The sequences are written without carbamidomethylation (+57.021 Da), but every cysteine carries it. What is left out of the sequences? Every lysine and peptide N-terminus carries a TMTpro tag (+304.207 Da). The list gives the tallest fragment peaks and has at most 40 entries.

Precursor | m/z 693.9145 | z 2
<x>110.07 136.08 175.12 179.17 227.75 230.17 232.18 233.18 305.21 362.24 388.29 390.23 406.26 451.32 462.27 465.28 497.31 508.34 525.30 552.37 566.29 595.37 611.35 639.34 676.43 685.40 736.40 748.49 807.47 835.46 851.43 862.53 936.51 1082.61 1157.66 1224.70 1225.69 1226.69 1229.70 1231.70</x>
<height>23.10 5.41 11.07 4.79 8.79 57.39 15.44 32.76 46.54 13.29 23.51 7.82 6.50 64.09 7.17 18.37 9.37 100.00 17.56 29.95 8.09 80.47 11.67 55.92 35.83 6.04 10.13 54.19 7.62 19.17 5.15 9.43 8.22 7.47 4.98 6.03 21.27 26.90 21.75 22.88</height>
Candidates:
  GYNPVTK (99%)
Mass error: -1.4 ppm; Explained intensity: 40%; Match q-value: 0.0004; Protein match: Carboxypeptidase D (CPD, O75976); Observed mass: 1385.814 Da; Residues whose order the peaks leave open: none
Peak identities:
immonium Y 136.08
cleaved tag 305.21
b1 362.24
y1 451.32
a2 497.31
b2 525.30
y2 552.37
a3 611.35
b3 639.34
prec-NH3^2 685.40
b4 736.40
y4 748.49
a5 807.47
b5 835.46
y5 862.53
b6 936.51

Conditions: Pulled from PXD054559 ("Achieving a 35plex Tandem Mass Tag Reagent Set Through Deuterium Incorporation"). This one is from Homo sapiens. Experimental condition: material: cells. Digestion: trypsin. The method of fragmentation was HCD.